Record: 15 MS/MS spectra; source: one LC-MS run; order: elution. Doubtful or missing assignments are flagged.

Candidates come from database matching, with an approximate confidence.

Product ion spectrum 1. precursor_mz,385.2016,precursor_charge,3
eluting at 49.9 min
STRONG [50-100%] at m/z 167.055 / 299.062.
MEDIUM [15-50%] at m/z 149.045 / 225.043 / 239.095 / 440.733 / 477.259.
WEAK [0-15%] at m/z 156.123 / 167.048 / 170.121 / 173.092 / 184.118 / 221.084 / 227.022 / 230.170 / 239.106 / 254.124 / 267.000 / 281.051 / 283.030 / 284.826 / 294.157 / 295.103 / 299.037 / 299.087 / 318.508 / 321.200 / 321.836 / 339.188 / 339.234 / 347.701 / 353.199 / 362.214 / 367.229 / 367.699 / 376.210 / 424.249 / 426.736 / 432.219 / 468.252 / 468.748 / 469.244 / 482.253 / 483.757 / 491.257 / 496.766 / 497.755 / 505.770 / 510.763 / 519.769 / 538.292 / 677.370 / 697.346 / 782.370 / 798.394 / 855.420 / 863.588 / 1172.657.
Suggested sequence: no reliable match

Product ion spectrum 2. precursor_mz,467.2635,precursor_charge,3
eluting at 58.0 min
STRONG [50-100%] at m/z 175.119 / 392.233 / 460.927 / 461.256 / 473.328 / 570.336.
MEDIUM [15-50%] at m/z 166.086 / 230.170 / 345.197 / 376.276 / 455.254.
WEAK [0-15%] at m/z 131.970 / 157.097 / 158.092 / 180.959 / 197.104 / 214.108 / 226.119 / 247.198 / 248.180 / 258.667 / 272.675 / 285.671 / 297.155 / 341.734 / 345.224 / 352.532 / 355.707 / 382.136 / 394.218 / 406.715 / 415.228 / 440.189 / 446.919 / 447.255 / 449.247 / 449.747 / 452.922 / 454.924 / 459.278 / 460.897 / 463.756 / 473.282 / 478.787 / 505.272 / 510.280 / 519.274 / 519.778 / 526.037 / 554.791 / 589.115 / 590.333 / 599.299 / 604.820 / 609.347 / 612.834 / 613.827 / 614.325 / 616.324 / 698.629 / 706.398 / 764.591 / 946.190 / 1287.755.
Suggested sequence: no confident match

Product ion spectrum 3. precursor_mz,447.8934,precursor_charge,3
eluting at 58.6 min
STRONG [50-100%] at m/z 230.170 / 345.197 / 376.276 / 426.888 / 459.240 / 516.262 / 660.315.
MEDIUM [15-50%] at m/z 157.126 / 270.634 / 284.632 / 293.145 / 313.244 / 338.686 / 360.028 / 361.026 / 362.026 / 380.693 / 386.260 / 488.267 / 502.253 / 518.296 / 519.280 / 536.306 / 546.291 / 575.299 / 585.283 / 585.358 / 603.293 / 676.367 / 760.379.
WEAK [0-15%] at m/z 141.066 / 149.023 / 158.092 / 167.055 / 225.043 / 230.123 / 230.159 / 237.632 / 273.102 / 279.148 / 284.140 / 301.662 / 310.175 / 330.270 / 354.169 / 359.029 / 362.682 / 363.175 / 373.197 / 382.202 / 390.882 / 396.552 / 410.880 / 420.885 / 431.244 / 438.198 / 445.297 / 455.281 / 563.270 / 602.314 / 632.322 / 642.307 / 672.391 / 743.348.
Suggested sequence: unassigned

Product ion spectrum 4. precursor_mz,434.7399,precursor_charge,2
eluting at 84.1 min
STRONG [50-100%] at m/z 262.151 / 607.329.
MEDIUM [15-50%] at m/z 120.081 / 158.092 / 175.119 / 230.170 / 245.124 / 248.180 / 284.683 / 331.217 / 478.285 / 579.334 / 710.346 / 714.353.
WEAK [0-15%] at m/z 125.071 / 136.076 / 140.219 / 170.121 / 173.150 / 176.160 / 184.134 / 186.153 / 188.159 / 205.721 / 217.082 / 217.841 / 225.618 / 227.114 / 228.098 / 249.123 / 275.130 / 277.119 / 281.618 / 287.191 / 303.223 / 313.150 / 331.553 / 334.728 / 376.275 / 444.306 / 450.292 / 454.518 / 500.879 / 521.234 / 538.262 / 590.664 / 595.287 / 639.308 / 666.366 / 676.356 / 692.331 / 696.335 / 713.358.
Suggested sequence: no confident match

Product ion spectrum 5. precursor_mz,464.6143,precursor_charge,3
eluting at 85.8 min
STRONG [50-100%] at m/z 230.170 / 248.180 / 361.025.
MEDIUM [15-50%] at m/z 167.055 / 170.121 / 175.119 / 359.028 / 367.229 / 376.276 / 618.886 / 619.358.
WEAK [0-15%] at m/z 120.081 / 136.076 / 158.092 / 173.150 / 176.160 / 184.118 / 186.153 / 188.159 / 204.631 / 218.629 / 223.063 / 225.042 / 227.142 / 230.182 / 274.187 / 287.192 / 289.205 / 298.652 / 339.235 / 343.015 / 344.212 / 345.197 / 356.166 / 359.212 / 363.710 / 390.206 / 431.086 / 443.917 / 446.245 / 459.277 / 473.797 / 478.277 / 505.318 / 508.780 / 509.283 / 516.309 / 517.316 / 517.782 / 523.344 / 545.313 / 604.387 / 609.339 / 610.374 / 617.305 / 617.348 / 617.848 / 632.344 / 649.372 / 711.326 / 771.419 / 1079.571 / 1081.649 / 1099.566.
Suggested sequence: [TMT6plex]-ESVSRVEK[TMT6plex]
ID confidence: fairly confident
Alternatives: none found
Precursor mass error: +1.8 ppm; Matched intensity: 23%; Bonds covered: 7 of 7; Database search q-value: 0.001; Residues whose order the peaks leave open: none
Ions assigned: 230.170 is tag ion | 359.212 is b1 | 376.276 is y1 | 446.245 is b2 | 473.797 is y6++ | 505.318 is y2 | 508.780 is b7++ | 509.283 is b7++ isotope | 517.316 is y7++ | 545.313 is b3 | 604.387 is y3 | 632.344 is b4 | 771.419 is b5-NH3

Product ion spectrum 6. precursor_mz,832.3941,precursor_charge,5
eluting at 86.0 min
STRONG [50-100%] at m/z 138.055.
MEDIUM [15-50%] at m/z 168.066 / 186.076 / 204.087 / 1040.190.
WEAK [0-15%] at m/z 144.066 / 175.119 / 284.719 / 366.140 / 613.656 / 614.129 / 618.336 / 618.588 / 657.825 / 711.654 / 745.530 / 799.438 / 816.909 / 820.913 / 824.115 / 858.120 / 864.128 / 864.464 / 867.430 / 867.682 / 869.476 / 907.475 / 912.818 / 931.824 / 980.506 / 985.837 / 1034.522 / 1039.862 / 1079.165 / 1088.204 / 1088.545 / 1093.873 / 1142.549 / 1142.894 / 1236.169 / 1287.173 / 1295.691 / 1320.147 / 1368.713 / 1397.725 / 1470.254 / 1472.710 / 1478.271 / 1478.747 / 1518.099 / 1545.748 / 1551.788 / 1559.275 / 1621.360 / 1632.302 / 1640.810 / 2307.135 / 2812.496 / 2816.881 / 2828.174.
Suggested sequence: none found

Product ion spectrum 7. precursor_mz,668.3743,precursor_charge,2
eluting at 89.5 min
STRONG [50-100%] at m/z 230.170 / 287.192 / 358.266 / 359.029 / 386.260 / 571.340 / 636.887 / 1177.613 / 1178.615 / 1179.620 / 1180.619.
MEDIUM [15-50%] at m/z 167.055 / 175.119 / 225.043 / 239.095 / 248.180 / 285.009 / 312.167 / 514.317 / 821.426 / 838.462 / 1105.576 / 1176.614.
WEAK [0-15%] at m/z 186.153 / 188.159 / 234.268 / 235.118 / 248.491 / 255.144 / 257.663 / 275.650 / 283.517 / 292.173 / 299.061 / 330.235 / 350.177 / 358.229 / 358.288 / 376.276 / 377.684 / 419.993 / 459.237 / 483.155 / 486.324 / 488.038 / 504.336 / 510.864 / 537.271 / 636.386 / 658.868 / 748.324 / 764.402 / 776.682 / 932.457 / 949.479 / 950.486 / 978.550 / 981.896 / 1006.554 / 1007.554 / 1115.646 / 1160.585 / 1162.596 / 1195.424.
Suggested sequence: [TMT6plex]-GVQGNM[Oxidation]QK[TMT6plex]
ID confidence: leaning
Alternatives: none found
Ions assigned: 230.170 is tag ion | 287.192 is b1 | 358.266 is a2 | 376.276 is y1 | 386.260 is b2 | 486.324 is a3 | 504.336 is y2 | 514.317 is b3 | 571.340 is b4 | 950.486 is y6

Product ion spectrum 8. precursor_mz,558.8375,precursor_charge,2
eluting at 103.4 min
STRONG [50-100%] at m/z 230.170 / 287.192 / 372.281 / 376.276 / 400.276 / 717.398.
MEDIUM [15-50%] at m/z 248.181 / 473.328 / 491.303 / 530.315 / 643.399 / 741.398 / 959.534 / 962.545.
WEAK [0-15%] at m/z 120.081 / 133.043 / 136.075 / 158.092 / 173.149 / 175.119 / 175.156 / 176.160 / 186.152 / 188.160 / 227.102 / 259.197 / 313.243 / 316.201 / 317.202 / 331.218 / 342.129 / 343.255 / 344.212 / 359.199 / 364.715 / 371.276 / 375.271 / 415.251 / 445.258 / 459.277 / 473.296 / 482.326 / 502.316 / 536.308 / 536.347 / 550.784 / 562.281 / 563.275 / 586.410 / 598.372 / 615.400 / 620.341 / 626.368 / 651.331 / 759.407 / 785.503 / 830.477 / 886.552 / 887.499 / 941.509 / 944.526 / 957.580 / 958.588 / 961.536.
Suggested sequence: unidentified

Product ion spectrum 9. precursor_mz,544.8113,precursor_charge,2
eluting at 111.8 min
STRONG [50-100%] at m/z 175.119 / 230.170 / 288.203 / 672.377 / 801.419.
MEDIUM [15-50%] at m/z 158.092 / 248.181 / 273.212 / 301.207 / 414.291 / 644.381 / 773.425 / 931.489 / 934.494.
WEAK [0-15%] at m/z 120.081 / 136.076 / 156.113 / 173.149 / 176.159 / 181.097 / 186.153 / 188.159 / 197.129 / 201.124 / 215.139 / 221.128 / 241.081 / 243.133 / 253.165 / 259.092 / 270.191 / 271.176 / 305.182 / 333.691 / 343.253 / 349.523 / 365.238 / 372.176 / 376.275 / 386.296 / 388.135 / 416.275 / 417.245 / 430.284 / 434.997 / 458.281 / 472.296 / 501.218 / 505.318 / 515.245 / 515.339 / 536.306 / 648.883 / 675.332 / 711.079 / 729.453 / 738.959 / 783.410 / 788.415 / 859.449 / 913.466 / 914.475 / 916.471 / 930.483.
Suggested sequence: [TMT6plex]-ALEEEIR
ID confidence: tentative
Alternatives: none found
Ions assigned: 158.092 is y1-NH3 | 175.119 is y1 | 215.139 is int(LE-CO) | 230.170 is tag ion | 241.081 is int(EE-H2O) | 243.133 is int(LE) | 259.092 is int(EE) | 270.191 is y2-H2O | 271.176 is y2-NH3 | 273.212 is a1 | 288.203 is y2 | 301.207 is b1 | 372.176 is int(LEE) | 386.296 is a2 | 388.135 is int(EEE) | 414.291 is b2 | 417.245 is y3 | 501.218 is int(LEEE) | 515.339 is a3 | 644.381 is a4 | 672.377 is b4 | 675.332 is y5 | 773.425 is a5 | 783.410 is b5-H2O | 788.415 is y6 | 801.419 is b5

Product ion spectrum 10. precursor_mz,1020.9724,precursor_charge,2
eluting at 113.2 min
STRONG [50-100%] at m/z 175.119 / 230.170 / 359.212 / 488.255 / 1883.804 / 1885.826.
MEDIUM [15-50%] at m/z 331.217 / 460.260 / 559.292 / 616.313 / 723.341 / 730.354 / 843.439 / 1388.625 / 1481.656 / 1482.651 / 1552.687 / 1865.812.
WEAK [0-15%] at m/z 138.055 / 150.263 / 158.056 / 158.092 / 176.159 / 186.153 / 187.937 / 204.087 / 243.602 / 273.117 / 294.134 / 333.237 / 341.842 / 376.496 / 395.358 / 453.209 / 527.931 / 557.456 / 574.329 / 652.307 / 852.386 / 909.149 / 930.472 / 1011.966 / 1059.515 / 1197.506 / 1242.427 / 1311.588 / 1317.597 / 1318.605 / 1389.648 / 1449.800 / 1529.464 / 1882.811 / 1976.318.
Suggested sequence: unassigned

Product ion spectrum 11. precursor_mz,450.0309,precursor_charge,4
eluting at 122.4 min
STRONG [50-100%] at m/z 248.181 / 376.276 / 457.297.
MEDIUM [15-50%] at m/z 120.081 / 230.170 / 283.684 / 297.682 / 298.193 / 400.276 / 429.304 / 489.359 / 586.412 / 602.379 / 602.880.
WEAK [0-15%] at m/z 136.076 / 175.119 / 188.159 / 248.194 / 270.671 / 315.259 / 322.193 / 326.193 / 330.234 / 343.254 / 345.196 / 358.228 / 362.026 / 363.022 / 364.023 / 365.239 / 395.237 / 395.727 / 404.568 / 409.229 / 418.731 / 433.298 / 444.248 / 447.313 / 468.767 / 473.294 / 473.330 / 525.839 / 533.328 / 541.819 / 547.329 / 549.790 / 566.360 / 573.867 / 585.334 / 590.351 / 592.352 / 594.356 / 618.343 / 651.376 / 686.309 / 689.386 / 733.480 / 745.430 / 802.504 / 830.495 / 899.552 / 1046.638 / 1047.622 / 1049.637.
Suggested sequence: none found

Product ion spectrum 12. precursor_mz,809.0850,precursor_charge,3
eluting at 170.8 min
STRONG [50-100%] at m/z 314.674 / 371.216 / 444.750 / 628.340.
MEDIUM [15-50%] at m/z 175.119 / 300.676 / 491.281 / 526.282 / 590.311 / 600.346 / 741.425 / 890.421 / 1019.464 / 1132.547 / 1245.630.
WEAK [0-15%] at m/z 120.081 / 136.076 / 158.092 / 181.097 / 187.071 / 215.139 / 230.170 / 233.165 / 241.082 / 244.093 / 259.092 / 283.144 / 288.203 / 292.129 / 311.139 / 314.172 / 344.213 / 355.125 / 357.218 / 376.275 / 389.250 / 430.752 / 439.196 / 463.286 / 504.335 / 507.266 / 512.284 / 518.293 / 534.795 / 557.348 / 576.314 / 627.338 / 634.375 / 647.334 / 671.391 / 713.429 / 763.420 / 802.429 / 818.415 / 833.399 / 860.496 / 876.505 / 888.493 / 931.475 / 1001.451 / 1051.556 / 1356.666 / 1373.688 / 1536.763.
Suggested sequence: no reliable match

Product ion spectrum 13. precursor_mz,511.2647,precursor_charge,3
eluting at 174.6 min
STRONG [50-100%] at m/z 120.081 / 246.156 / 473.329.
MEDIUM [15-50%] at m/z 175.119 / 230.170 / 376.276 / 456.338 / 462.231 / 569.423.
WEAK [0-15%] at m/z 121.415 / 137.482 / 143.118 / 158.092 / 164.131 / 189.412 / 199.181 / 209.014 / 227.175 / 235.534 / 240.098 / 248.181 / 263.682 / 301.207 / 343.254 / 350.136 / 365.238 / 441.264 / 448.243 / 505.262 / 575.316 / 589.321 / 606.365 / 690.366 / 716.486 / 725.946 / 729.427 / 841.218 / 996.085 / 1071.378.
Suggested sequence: not identified

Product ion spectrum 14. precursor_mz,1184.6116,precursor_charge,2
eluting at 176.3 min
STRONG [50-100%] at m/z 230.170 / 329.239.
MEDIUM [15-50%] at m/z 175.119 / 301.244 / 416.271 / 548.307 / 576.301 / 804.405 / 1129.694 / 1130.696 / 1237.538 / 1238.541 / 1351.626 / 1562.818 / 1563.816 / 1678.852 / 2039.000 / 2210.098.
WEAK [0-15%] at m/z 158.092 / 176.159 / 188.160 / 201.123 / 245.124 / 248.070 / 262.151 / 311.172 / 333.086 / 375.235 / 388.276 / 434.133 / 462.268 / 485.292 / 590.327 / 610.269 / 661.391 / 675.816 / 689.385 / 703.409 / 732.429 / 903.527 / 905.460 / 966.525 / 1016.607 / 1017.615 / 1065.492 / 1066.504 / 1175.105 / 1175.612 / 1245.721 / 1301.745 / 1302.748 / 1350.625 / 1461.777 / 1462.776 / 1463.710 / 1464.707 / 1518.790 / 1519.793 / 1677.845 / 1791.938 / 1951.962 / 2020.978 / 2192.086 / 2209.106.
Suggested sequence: unknown

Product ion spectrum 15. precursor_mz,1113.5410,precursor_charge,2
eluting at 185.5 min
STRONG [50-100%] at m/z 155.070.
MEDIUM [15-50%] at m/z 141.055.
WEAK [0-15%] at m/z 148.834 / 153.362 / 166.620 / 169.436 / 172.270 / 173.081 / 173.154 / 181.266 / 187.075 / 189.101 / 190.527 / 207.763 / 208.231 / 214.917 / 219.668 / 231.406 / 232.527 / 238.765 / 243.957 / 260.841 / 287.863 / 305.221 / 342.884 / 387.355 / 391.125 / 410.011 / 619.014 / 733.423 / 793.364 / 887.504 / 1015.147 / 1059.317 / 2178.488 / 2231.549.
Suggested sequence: no reliable match

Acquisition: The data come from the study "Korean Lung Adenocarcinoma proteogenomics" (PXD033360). Derived from Homo sapiens. Conditions of this sample: material: lung tissue; clinical group: never-smoker lung adenocarcinoma without EGFR or ALK alteration; extract: tryptic peptides, high-pH reversed-phase fraction, global proteome; fraction: 9. Proteolytic enzyme: trypsin. Mass spectrometer Q Exactive, fragmentation HCD.